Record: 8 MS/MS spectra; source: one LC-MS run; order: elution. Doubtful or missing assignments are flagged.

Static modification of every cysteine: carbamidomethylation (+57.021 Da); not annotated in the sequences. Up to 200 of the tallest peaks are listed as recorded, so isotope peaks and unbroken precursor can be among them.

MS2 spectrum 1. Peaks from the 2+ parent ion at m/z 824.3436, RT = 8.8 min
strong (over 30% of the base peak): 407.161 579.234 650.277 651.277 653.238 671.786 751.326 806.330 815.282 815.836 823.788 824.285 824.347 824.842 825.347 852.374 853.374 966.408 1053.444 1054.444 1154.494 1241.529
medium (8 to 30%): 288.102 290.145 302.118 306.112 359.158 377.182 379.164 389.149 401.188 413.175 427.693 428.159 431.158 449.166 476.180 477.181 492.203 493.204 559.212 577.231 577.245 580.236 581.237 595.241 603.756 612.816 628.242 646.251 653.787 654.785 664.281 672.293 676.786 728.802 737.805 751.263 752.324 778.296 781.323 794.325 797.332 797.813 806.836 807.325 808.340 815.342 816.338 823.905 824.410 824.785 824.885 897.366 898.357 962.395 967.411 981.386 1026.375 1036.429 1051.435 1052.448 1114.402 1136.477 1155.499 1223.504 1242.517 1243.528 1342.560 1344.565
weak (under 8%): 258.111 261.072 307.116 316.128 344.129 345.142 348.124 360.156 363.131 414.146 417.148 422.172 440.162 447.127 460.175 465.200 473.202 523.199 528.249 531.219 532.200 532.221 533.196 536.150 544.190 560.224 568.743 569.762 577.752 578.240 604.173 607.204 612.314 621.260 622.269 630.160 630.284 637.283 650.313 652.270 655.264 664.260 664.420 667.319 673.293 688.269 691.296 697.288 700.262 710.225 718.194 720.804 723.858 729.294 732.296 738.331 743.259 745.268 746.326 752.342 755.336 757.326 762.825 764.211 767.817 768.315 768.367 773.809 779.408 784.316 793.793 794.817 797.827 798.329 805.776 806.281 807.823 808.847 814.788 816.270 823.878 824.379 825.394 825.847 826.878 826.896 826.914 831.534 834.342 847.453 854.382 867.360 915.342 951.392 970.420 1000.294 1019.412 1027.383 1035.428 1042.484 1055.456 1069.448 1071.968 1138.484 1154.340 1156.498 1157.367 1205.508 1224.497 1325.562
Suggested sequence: MSDATAFQESSSDDR isolated at M+1 [weak, 55%]
Ions assigned: {"290.15": "y2", "306.11": "a3", "307.12": "a3 isotope", "389.15": "y7-H2O++", "492.20": "y4", "559.21": "b6-H2O", "577.23": "b6", "579.23": "y5", "580.24": "y5 isotope", "778.30": "y7-NH3", "834.34": "b8-H2O", "981.39": "b9", "1242.52": "b12", "1243.53": "b12 isotope"}

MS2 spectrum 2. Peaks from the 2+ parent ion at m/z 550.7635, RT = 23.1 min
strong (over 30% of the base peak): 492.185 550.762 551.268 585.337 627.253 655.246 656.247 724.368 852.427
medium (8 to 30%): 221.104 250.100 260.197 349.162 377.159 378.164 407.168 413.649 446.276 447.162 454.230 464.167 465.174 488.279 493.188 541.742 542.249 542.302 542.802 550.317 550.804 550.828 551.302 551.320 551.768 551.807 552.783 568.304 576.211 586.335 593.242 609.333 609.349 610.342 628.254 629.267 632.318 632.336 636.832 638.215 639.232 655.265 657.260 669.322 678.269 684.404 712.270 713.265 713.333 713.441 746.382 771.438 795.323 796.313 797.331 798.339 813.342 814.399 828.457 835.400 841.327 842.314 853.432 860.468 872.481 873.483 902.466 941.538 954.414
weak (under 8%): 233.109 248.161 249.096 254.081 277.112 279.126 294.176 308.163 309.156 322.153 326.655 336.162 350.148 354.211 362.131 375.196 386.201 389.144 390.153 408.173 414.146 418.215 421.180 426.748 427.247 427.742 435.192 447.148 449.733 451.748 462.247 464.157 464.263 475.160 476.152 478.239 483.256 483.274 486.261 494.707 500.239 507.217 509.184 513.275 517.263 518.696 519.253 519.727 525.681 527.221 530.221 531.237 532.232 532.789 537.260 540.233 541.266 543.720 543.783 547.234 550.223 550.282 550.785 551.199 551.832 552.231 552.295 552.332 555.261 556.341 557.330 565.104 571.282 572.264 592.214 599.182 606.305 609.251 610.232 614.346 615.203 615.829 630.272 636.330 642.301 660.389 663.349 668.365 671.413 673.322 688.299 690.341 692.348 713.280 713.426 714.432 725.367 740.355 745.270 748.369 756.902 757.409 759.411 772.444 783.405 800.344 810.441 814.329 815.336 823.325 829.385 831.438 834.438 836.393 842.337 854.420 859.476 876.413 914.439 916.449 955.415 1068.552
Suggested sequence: [Glu->pyro-Glu]-EHQDYWIK [moderate, 65%]
Ions assigned: {"221.10": "a2", "249.10": "b2", "260.20": "y2", "349.16": "a3", "377.16": "b3", "446.28": "y3", "465.17": "internal DYW", "475.16": "b4-NH3", "492.19": "b4", "493.19": "b4 isotope", "550.76": "parent++", "609.33": "y4", "627.25": "a5", "628.25": "a5 isotope", "638.22": "b5-NH3", "655.25": "b5", "656.25": "b5 isotope", "724.37": "y5", "725.37": "y5 isotope", "823.33": "b6-H2O", "835.40": "y6-NH3", "841.33": "b6", "842.34": "b6 isotope", "852.43": "y6", "853.43": "y6 isotope", "954.41": "b7", "955.42": "b7 isotope"}

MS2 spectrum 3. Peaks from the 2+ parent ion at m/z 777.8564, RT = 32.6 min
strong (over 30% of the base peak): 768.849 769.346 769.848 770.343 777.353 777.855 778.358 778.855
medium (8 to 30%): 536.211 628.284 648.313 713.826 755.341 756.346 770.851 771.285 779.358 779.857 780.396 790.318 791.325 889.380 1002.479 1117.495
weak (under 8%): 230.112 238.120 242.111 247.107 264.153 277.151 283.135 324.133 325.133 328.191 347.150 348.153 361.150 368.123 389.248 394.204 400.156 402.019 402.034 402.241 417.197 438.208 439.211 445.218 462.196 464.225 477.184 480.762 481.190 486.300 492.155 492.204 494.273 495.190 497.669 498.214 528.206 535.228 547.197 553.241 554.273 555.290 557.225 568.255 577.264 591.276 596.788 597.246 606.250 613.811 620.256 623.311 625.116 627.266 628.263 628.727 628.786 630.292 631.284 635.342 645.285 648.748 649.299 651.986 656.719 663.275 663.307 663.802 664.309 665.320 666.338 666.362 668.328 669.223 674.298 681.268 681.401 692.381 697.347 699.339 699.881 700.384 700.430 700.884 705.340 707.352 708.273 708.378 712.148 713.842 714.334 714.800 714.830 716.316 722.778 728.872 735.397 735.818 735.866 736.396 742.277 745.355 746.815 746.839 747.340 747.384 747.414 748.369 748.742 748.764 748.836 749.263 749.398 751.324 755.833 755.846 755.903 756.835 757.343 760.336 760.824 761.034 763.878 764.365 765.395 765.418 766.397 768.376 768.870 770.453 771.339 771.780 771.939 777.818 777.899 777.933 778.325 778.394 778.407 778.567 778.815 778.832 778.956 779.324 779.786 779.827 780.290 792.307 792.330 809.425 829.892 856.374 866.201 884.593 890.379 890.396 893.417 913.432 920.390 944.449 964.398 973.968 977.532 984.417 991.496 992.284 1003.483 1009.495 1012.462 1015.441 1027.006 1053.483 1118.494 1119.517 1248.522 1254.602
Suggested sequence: unknown

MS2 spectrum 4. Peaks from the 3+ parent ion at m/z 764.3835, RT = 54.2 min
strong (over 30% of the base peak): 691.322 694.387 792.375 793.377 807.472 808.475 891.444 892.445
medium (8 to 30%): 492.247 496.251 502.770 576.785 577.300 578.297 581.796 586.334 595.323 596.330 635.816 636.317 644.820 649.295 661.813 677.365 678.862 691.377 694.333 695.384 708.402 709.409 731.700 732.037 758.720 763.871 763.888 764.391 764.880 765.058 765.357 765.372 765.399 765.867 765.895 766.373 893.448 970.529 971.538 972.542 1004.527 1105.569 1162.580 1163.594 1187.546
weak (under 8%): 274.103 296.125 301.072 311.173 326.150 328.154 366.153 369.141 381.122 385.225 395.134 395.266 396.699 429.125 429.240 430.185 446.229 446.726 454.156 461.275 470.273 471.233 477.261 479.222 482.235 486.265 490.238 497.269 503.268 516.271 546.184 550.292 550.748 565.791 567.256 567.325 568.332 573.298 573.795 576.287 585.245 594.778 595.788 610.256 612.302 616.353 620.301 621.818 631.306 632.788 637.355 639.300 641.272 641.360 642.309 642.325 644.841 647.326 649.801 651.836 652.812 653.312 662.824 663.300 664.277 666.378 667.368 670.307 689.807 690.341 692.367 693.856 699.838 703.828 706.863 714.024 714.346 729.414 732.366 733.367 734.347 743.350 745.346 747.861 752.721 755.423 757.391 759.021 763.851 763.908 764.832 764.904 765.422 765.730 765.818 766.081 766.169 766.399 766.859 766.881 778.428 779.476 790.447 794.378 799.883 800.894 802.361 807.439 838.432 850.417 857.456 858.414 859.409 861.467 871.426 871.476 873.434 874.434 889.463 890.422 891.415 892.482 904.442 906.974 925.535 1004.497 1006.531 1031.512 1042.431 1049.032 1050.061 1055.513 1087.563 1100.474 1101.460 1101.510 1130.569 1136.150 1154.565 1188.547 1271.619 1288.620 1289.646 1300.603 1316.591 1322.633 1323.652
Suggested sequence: VPNNGLVIYCGTIPTDDGKEK isolated at M+1 [strong, 95%]
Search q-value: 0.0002 | Stretches of unproven order: V1-N3, N4-G5, G11-T12, I13-P14, G18-K21
Ions assigned: {"311.17": "b3", "381.12": "internal YCG", "461.28": "y4", "482.24": "b5", "496.25": "internal PNNGL", "567.33": "a6", "568.33": "a6 isotope", "576.29": "y5", "577.30": "b6-H2O", "595.32": "b6", "596.33": "b6 isotope", "677.37": "b7-NH3", "691.32": "y6", "694.39": "b7", "695.38": "b7 isotope", "779.48": "a8", "790.45": "b8-NH3", "792.38": "y7", "793.38": "y7 isotope", "794.38": "y7 2nd isotope", "807.47": "b8", "808.48": "b8 isotope", "871.43": "y8-H2O", "970.53": "b9", "971.54": "b9 isotope", "972.54": "b9 2nd isotope", "1130.57": "b10", "1271.62": "b12-NH3", "1288.62": "b12"}

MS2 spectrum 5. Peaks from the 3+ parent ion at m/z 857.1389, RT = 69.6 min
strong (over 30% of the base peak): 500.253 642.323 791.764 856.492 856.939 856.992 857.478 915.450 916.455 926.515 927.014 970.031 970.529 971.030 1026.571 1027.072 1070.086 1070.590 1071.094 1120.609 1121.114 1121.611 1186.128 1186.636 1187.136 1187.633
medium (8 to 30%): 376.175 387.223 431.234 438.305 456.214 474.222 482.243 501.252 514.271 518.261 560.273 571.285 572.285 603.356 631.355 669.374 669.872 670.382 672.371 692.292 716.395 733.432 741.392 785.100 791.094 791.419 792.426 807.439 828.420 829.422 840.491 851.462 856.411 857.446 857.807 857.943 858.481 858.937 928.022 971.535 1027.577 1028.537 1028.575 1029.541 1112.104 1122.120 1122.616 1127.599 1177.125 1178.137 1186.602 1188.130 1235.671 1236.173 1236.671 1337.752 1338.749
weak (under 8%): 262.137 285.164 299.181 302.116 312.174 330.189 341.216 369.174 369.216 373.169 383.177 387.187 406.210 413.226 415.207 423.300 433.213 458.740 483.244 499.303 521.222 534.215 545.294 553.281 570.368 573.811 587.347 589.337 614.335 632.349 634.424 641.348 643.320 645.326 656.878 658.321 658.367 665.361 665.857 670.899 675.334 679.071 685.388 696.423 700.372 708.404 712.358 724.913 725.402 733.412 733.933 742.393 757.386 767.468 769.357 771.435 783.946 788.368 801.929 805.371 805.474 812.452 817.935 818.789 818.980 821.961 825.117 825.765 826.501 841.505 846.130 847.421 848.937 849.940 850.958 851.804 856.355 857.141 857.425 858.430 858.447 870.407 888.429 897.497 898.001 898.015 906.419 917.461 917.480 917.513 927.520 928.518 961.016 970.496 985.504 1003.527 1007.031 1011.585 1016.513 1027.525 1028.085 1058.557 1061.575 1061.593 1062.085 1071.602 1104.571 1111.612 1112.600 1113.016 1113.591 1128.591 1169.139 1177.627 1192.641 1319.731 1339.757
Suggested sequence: VVMTSLSGDLTKPLILSNVAAHGDK isolated at M+3 [weak, 60%]
Ions assigned: {"262.14": "y2", "312.17": "b3-H2O", "330.19": "b3", "406.21": "y8++", "413.23": "b4-H2O", "431.23": "b4", "456.21": "y4", "500.25": "b5-H2O", "501.25": "b5-H2O isotope", "518.26": "b5", "603.36": "a6", "631.36": "b6", "665.36": "b13++", "665.86": "b13++ isotope", "700.37": "b7-H2O", "757.39": "b8-H2O", "926.52": "b18-H2O++", "927.01": "b18-H2O++ isotope", "927.52": "b18-H2O++ 2nd isotope", "928.02": "b18-H2O++ 3rd isotope", "985.50": "b10-H2O", "1003.53": "b10", "1011.59": "b20-H2O++", "1104.57": "b11"}

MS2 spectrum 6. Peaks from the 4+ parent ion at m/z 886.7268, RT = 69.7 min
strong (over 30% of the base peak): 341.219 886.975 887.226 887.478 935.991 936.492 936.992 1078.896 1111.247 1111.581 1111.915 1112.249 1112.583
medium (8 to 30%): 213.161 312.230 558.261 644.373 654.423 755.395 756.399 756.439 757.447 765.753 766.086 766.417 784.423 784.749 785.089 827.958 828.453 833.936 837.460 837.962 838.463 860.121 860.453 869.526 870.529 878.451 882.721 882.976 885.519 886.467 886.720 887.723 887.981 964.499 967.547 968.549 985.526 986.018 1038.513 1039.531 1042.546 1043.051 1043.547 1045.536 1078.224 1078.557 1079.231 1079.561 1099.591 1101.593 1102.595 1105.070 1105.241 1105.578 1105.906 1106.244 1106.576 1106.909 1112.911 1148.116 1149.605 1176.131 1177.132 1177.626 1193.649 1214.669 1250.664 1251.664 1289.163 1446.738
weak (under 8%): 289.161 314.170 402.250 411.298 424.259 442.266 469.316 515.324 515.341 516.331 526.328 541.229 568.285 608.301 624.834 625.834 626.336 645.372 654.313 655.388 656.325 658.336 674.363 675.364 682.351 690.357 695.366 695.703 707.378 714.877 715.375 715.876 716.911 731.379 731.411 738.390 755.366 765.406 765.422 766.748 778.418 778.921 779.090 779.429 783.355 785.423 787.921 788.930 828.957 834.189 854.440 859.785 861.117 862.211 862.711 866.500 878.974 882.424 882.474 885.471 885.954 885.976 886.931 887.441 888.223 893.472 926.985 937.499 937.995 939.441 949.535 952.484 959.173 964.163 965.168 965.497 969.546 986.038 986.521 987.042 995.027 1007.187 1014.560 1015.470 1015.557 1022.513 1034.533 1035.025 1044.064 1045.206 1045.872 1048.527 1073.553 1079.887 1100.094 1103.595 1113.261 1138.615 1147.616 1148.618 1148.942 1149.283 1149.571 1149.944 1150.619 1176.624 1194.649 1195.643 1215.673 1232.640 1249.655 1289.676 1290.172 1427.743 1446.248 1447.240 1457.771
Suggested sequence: unknown

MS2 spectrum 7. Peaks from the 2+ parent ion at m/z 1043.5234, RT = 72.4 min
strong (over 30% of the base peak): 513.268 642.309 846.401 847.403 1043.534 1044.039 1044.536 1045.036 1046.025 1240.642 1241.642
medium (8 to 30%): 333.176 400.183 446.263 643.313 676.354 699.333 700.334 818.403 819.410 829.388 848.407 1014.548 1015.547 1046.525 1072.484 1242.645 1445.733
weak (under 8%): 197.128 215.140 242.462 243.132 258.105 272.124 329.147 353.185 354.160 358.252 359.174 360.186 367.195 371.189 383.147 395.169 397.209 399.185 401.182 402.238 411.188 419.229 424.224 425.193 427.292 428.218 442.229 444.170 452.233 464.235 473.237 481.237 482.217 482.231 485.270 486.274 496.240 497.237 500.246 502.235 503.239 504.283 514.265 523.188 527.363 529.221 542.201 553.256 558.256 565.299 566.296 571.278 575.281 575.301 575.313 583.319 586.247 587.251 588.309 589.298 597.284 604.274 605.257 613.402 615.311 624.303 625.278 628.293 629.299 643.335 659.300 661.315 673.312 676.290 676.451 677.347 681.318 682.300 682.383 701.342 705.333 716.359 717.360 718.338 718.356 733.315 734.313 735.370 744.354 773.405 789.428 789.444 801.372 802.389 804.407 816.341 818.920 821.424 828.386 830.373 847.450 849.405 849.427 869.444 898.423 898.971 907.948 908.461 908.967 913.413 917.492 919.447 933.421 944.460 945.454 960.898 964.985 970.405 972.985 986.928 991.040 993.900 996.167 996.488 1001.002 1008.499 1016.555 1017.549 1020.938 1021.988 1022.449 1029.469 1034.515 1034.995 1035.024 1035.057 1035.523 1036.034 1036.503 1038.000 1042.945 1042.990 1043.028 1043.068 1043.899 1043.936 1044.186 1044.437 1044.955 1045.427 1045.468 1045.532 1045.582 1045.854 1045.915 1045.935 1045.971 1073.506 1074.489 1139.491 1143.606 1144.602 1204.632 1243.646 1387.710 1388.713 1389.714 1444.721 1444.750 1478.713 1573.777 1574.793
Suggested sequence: no reliable match

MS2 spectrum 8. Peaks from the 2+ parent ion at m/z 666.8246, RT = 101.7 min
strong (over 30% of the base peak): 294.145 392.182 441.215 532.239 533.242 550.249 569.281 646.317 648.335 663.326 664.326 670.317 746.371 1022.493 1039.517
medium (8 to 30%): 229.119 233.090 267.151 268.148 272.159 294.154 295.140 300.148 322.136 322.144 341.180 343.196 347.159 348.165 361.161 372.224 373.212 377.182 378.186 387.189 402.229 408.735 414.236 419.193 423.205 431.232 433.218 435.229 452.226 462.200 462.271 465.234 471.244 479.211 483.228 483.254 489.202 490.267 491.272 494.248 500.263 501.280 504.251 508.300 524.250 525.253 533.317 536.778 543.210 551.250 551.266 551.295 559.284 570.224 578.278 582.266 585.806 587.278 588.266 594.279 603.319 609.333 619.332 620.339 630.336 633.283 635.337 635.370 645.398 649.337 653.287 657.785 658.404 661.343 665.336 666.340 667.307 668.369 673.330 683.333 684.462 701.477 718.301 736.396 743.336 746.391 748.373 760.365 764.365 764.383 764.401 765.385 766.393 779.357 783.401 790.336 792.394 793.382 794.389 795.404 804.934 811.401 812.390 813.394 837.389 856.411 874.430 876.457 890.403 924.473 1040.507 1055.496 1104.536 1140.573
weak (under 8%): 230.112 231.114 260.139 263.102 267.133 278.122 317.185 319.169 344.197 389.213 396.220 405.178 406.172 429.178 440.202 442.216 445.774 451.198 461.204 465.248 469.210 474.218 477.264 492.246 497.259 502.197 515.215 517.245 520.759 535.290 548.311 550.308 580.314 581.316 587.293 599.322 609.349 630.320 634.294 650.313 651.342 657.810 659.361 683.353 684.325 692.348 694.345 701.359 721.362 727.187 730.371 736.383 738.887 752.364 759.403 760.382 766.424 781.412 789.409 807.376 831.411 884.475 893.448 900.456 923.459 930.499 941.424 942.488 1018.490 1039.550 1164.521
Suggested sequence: DLYSALTQFFQ [very strong, 99%]
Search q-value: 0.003 | Peptide ends: one end was not made by the enzyme | Stretches of unproven order: D1-L2, F10-Q11
Ions assigned: {"229.12": "b2", "272.16": "internal SAL", "294.15": "y2", "343.20": "internal LTQ", "344.20": "internal LTQ isotope", "377.18": "internal TQF", "392.18": "b3", "414.24": "internal ALTQ", "423.21": "y3-H2O", "441.22": "y3", "442.22": "y3 isotope", "461.20": "b4-H2O", "479.21": "b4", "490.27": "internal LTQF", "524.25": "internal TQFF", "532.24": "b5-H2O", "533.24": "b5-H2O isotope", "550.25": "b5", "551.25": "b5 isotope", "569.28": "y4", "635.34": "a6", "653.29": "y5-NH3", "657.81": "parent-H2O++", "663.33": "b6", "664.33": "b6 isotope", "670.32": "y5", "736.38": "a7", "746.37": "b7-H2O", "764.38": "b7", "765.39": "y6-H2O", "766.39": "y6-H2O isotope", "783.40": "y6", "874.43": "b8-H2O", "923.46": "y8-H2O", "1022.49": "b9-NH3", "1039.52": "b9", "1104.54": "y9"}

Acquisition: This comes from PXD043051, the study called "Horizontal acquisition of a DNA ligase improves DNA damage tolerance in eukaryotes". Taxonomy: Adineta vaga. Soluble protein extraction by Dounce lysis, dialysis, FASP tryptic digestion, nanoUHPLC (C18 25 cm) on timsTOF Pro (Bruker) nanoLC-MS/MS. Sample details: material: whole animal soluble protein extract. Digestion enzyme: trypsin. Acquisition instrument: timsTOF Pro.